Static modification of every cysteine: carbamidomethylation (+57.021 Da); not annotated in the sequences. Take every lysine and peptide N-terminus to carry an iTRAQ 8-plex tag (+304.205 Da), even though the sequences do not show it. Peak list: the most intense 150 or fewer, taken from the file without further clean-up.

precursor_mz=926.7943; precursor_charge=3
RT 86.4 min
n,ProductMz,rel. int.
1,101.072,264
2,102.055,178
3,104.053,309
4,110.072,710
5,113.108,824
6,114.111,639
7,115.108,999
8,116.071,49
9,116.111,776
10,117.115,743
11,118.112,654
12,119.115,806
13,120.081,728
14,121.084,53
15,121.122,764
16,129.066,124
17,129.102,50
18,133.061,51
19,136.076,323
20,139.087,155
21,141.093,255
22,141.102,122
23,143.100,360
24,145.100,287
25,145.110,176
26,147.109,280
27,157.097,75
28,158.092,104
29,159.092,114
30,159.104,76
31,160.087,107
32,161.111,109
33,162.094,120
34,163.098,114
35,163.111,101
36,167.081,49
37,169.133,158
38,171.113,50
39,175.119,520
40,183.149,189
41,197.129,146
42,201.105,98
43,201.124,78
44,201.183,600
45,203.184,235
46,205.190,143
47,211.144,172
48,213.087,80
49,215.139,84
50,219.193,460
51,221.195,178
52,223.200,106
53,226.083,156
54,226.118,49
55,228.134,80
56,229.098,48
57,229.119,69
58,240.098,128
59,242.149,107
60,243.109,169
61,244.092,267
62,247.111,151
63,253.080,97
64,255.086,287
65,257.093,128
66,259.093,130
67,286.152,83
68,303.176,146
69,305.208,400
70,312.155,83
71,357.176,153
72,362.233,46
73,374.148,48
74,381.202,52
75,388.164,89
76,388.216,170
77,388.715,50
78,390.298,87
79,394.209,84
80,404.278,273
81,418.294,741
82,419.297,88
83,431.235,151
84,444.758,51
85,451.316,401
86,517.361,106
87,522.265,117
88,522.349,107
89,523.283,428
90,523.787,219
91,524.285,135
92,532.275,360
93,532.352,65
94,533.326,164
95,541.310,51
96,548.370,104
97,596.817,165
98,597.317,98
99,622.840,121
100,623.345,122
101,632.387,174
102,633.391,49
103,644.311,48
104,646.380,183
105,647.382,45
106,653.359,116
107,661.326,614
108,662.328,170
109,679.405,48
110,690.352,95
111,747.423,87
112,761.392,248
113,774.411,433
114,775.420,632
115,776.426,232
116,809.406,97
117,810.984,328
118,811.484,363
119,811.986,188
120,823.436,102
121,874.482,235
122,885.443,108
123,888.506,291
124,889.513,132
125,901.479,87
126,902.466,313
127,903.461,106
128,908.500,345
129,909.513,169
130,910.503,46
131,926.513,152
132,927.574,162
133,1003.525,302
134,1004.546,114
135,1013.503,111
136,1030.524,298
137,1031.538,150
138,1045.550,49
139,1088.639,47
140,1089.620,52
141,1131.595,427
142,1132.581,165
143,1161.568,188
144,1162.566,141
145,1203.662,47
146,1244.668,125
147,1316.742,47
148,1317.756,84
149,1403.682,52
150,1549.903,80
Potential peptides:
  INNEIDQLMNQMQQIETQQR (prob. 0.99)
Formula: C107[13C]7H192N35[15N]O40S2 | Calculated mass: 2777.3743 Da | Error: -4.8 ppm | Cleavages seen: 17 of 19 | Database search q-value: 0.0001 | From protein: Structural maintenance of chromosomes protein 3 (SMC3, Q9UQE7) | Position in protein: 707-726 | Observed mass: 2777.361 Da | Order taken from the database: N10-Q11
Explained peaks: 101.072 imm Q | 102.055 imm E | 104.053 imm M | 113.108 tag reporter | 114.111 tag reporter | 115.108 tag reporter | 116.111 tag reporter | 117.115 tag reporter | 118.112 tag reporter | 119.115 tag reporter | 121.122 tag reporter | 158.092 y1-17 | 175.119 y1 | 286.152 y2-17 | 303.176 y2 | 357.176 internal NEI | 374.148 internal MNQ | 388.164 internal QMQ | 390.298 a1 | 418.294 b1 | 419.297 b1 iso1 | 431.235 y3 | 532.275 y4 | 646.380 b3 | 647.382 b3 iso1 | 661.326 y5 | 662.328 y5 iso1 | 747.423 a4 | 774.411 y6 | 775.420 b4 | 776.426 b4 iso1 | 885.443 y7-17 | 888.506 b5 | 889.513 b5 iso1 | 902.466 y7 | 1003.525 b6 | 1013.503 y8-17 | 1030.524 y8 | 1131.595 b7 | 1161.568 y9 | 1162.566 y9 iso1 | 1244.668 b8 | 1403.682 y11

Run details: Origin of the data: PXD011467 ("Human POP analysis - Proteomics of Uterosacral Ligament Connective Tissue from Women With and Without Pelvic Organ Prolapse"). The sample was taken from Homo sapiens. Experimental condition: material: uterosacral ligament connective tissue. Protease for the digest: trypsin. Source instrument: Q Exactive.